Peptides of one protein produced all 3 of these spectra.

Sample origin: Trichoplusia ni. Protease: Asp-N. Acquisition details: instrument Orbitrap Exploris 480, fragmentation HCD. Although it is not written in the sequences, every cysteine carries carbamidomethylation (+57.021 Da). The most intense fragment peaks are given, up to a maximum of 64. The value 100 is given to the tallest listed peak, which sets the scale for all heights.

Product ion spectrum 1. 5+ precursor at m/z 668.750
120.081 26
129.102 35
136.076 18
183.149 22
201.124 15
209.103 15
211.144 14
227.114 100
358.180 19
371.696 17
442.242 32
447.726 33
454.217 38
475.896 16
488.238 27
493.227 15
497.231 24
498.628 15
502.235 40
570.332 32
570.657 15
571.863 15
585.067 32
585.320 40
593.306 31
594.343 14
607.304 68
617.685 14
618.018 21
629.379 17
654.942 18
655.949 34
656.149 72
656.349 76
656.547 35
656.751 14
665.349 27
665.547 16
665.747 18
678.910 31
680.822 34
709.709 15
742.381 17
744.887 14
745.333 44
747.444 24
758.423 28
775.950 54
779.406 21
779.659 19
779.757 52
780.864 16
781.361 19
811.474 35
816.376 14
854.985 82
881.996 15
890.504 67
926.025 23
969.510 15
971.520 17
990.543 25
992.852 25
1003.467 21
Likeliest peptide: DRGIKGDCTPLM(ox)EAASAGHVDIVRLLIAHHA (prob. 99%)
Assigned peaks: internal PL-28 at 183.15, y(2)-18 at 209.10, internal PL at 211.14, y(2) at 227.11, internal PLM(ox) at 358.18, b(7)^2 at 371.70, b(4) at 442.24, b(12)^3 at 454.22, b(9)-18^2 at 493.23, b(13)^3 at 497.23, y(13)^3 at 498.63, b(9)^2 at 502.24, b(5) at 570.33, y(10)^2 at 571.86, b(11)^2 at 607.30, y(18)^3 at 617.69, y(18)^3 isotope at 618.02, y(11)^2 at 629.38, precursor-64^5 at 655.95, precursor-64^5 isotope at 656.15, precursor-64^5 2nd isotope at 656.35, precursor-64^5 3rd isotope at 656.55, precursor-17^5 at 665.35, precursor-17^5 isotope at 665.55, precursor-17^5 2nd isotope at 665.75, y(12)^2 at 678.91, b(12)^2 at 680.82, y(20)^3 at 709.71, b(7) at 742.38, y(13)^2 at 747.44, y(14)^2 at 775.95, y(22)^3 at 779.76, b(14)^2 at 780.86, b(14)^2 isotope at 781.36, y(15)^2 at 811.47, b(15)^2 at 816.38, y(16)^2 at 854.99, y(17)-17^2 at 882.00, y(17)^2 at 890.50, y(18)^2 at 926.03, y(19)^2 at 990.54, b(28)^3 at 992.85, b(9) at 1003.47

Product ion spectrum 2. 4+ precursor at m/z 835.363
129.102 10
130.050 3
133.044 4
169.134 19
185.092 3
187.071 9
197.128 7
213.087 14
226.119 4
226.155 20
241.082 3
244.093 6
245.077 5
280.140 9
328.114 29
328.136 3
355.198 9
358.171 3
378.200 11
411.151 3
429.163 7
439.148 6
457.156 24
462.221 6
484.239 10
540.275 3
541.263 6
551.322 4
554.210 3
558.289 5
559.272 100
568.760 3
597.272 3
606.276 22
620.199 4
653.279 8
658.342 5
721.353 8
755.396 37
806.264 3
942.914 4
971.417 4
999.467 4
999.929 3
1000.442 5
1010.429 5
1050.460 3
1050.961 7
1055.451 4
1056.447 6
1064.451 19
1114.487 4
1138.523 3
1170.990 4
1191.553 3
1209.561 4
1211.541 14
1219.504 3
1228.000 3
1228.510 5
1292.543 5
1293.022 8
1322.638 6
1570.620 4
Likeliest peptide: DKNSLYCEKALGECSEGGEPDDEPVPKEEG (prob. 98%)
Assigned peaks: imm(C(cam)) at 133.04, internal PV-28 at 169.13, internal PD-28 at 185.09, y(2)-18 at 187.07, internal PV at 197.13, internal PD at 213.09, b(2)-18 at 226.12, internal PK at 226.16, internal EGG at 244.09, internal DE at 245.08, y(5)^2 at 280.14, internal PDD at 328.11, internal PKE at 355.20, b(3) at 358.17, y(7)^2 at 378.20, internal EPDD at 457.16, y(4) at 462.22, internal PKEE at 484.24, b(5)-18 at 540.28, b(5)-17 at 541.26, internal PVPKE at 551.32, internal PDDEP at 554.21, b(5) at 558.29, y(5) at 559.27, y(11)-18^2 at 597.27, y(11)^2 at 606.28, internal PDDEPV at 653.28, y(6) at 658.34, b(6) at 721.35, y(7) at 755.40, b(16)^2 at 942.91, b(17)^2 at 971.42, y(9) at 999.47, b(18)^2 at 999.93, b(8) at 1010.43, b(19)-18^2 at 1055.45, y(20)-18^2 at 1056.45, b(19)^2 at 1064.45, y(10) at 1114.49, b(9) at 1138.52, b(10)-18 at 1191.55, b(10) at 1209.56, y(11) at 1211.54, b(22)-17^2 at 1219.50, b(22)^2 at 1228.00, b(22)^2 isotope at 1228.51, b(23)^2 at 1292.54, b(11) at 1322.64

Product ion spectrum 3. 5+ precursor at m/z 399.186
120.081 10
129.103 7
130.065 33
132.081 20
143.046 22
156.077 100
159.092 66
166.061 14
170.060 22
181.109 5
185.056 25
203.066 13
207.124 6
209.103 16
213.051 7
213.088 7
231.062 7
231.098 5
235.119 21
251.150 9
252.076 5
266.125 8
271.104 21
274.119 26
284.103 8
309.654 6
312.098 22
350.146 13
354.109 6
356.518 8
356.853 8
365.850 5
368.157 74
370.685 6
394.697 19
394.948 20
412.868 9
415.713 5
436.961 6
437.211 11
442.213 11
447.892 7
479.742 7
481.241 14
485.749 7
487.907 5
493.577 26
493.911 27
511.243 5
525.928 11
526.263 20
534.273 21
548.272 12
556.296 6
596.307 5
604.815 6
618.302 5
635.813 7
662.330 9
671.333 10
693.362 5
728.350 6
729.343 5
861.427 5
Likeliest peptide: DDWPHAHLHHQHLPDH (prob. 99%)
Assigned peaks: y(1) at 156.08, imm(W) at 159.09, internal HA-28 at 181.11, a(2) at 203.07, internal PH-28 at 207.12, internal HA at 209.10, b(2)-18 at 213.05, internal PD at 213.09, b(2) at 231.06, internal PH at 235.12, internal HL at 251.15, internal HQ at 266.13, y(2) at 271.10, y(5)^2 at 309.65, y(3)-18 at 350.15, y(3) at 368.16, y(7)^2 at 442.21, y(11)^3 at 447.89, y(4) at 481.24, y(12)^3 at 493.58, y(12)^3 isotope at 493.91, y(13)^3 at 525.93, y(13)^3 isotope at 526.26, internal PHAHL at 556.30, y(5) at 618.30, y(10)^2 at 635.81, y(11)-18^2 at 662.33, y(11)^2 at 671.33, internal PHAHLH at 693.36, y(6)-18 at 728.35

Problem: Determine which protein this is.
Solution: Ankyrin repeat domain-containing protein 17 isoform X1 (LOC113496677, A0A7E5VUF2).